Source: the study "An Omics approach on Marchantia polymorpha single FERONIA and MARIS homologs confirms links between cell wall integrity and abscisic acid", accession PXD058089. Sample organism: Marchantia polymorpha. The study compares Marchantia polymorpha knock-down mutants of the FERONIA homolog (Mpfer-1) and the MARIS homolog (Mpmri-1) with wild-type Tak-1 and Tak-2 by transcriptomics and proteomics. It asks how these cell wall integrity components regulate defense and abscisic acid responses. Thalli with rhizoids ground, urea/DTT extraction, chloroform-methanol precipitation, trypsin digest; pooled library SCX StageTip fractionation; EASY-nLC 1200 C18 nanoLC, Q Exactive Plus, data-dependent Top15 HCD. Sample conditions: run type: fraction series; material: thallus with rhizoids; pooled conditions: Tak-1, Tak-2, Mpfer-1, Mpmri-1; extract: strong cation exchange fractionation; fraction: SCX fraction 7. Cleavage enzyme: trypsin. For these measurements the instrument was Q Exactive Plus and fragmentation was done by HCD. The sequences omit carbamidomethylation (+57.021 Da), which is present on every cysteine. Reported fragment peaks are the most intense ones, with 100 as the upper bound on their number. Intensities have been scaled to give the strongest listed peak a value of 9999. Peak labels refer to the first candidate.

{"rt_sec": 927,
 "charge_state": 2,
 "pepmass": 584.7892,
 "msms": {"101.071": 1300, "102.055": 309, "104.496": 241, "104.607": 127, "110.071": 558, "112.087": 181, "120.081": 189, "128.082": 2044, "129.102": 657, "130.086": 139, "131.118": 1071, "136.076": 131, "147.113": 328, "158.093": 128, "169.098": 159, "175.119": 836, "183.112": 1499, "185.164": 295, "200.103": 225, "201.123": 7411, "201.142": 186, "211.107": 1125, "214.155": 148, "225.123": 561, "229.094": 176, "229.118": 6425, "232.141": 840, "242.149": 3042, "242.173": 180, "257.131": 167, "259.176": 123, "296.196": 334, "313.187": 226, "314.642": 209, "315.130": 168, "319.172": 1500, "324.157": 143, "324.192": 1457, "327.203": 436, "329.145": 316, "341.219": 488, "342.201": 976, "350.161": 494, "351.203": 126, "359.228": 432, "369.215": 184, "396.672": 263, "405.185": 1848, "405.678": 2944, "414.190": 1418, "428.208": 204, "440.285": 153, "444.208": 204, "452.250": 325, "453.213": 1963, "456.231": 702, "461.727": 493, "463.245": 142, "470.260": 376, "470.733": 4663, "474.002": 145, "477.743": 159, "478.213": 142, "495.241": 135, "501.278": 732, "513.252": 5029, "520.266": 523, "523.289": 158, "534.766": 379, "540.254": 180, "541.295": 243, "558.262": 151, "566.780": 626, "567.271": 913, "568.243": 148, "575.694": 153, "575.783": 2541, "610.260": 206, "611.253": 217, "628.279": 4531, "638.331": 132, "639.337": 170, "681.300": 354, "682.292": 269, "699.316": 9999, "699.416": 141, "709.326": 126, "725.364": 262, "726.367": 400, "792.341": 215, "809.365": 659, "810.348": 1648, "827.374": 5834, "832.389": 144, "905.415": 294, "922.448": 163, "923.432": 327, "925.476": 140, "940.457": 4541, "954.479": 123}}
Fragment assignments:
- y1+ +R, 175.119
- y2+ +G, 232.141
- y3+ +S, 319.172
- y4+ +H, 456.231
- y5+ +G, 513.252
- y5++, 257.131
- y6+ +D, 628.279
- y6++, 314.642
- y7+ +A, 699.316
- y7++, 350.161
- y8+ +Q, 827.374
- y8++, 414.190
- y9+ +L, 940.457
- y9++, 470.733
- y10++ +V, 520.266
- b2+ +EV, 229.118
- b3+ +L, 342.201
- b4+ +Q, 470.260
- b5+ +A, 541.295
- y1-NH3+, 158.093
- y5-H2O+, 495.241
- y6-NH3+, 611.253
- y7-H2O+, 681.300
- y7-NH3+, 682.292
- y8-H2O+, 809.365
- y8-NH3+, 810.348
- y8-H2O++, 405.185
- y8-NH3++, 405.678
- y9-H2O+, 922.448
- y9-NH3+, 923.432
- y9-H2O++, 461.727
- b2-H2O+, 211.107
- b3-H2O+, 324.192
- b4-H2O+, 452.250
- b5-H2O+, 523.289
- b8-H2O+, 832.389
- a1+, 102.055
- a2+, 201.123
- prec-H2O++, 575.783
- internal-QA, 200.103
- internal-LQ-CO, 214.155
- internal-LQ, 242.149
- internal-LQA, 313.187
- internal-QAD, 315.130
- internal-VLQ, 341.219
- imm. Q, 101.071
- imm. H, 110.071
- imm. R-NH3, 112.087
Possible identities:
1. EVLQADGHSGR, 0.99
PTMs: none
Molecular formula: C47H77N17O18
Monoisotopic mass: 1167.5632 Da
Matched intensity: 81%
Bond coverage: 10 of 10
Neutral mass: 1167.564 Da
Residues whose order the peaks leave open: none